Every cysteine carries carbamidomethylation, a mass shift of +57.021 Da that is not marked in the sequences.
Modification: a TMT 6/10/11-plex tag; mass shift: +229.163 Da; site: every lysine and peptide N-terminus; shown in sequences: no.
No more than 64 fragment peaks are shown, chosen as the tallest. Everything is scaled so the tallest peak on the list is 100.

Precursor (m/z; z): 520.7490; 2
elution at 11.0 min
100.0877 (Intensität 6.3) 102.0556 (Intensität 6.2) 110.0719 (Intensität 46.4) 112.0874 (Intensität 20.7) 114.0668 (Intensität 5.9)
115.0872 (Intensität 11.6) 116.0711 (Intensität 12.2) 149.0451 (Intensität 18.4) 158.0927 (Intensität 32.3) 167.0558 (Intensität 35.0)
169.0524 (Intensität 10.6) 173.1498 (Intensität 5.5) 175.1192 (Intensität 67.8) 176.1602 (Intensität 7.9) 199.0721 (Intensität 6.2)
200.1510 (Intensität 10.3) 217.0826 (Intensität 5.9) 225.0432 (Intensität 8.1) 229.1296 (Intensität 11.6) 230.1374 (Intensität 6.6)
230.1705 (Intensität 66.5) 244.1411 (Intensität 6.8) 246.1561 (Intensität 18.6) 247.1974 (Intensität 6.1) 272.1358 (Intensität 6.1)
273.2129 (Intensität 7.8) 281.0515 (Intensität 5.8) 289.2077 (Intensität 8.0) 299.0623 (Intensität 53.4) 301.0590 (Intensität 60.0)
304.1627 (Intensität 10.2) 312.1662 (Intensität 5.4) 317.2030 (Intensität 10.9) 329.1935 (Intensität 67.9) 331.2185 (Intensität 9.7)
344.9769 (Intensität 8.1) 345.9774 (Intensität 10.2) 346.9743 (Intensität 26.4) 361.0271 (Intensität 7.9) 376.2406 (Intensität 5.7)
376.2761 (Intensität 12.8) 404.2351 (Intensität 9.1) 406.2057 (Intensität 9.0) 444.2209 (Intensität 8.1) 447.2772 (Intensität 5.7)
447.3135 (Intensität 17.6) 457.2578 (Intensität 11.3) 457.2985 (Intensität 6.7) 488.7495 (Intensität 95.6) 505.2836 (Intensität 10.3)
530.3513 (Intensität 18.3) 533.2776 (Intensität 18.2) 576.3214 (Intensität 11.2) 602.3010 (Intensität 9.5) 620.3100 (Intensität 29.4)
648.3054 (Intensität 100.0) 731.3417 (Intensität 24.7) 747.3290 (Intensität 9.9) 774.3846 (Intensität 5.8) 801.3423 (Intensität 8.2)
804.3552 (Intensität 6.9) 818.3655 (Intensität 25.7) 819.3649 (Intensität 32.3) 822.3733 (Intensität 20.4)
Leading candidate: SSEDM[Oxidation]AR, probability 0.99
Modified residues: oxidation on M5
Formula: C37[13C]4H70N11[15N]O17S
Explained intensity: 49%
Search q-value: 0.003
Organism: Mus musculus
Neutral mass: 1039.483 Da
Residues whose order the peaks leave open: none
Marked peaks:
* 648.31 = b4
* 488.75 = precursor-CH4SO++
* 329.19 = y3-CH4SO
* 175.12 = y1
* 230.17 = cleaved tag
* 158.09 = y1-NH3
* 620.31 = a4
* 731.34 = b5-CH4SO
* 112.09 = immonium R-NH3
* 246.16 = y2
* 533.28 = b3
* 229.13 = y2-NH3
* 317.20 = b1
* 505.28 = a3
* 404.24 = b2
* 444.22 = y4-CH4SO
* 289.21 = a1
* 102.06 = immonium E
* 376.24 = a2

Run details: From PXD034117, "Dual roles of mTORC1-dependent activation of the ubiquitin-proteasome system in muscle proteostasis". The sample was prepared from Mus musculus. Experimental condition: material: skeletal muscle. Cleavage enzyme: trypsin. Instrument = Q Exactive HF.